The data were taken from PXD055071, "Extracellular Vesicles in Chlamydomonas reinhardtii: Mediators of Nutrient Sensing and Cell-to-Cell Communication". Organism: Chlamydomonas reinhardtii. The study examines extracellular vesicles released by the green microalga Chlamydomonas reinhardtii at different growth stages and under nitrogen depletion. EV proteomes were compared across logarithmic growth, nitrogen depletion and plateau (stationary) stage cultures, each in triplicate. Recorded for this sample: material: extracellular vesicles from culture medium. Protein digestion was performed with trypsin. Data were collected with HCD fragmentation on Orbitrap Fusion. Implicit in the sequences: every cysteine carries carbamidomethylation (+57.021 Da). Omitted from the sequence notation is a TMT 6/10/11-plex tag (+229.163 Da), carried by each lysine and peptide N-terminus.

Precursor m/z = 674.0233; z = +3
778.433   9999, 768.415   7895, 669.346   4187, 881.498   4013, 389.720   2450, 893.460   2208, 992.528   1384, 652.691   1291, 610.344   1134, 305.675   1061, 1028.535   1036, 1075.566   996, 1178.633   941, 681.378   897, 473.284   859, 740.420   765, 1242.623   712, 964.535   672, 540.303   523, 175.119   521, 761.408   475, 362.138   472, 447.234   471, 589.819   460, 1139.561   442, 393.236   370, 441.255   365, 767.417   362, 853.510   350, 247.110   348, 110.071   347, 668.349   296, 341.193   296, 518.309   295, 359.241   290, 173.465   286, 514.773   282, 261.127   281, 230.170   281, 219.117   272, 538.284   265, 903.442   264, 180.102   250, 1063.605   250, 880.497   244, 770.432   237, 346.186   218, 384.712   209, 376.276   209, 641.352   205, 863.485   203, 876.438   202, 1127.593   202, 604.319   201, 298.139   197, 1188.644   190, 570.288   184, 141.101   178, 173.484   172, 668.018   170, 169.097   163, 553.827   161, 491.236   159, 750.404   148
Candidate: YFEVIM(+15.99)VDPAHNAIR - 0.99
Calculated monoisotopic mass: 2019.0451 Da
Backbone bonds with an ion: 13 of 14
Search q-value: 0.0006
Source protein: Ribosomal protein L15 (CHLRE_02g091100v5, A0A2K3E189)
Species: Chlamydomonas reinhardtii
Ions assigned:
imm. H	110.071
internal PA-CO	141.101
internal PA	169.097
y1+	175.119
internal M(+15.99)V-CO	219.117
whole tag	230.170
internal M(+15.99)V	247.110
internal IM(+15.99)	261.127
y5++	305.675
y6++	341.193
y3+	359.241
internal M(+15.99)VD	362.138
y7++	389.720
b1+	393.236
y8++	447.234
y4+	473.284
internal PAHNA	491.236
y10-CH4SO++	538.284
b2+	540.303
y10++	570.288
internal PAHNAI	604.319
y5+	610.344
a3+	641.352
parent-CH4SO+++	652.691
parent-H2O+++	668.018
parent-NH3+++	668.349
b3+	669.346
y6+	681.378
a4+	740.420
b4-H2O+	750.404
y7-NH3+	761.408
b4+	768.415
y7+	778.433
b5-H2O+	863.485
y8-NH3+	876.438
b5+	881.498
y8+	893.460
b6-CH4SO+	964.535
y9+	992.528
b6+	1028.535
b7-CH4SO+	1063.605
y10-CH4SO+	1075.566
b7+	1127.593
y10+	1139.561
b8-CH4SO+	1178.633
y11-CH4SO+	1188.644
b8+	1242.623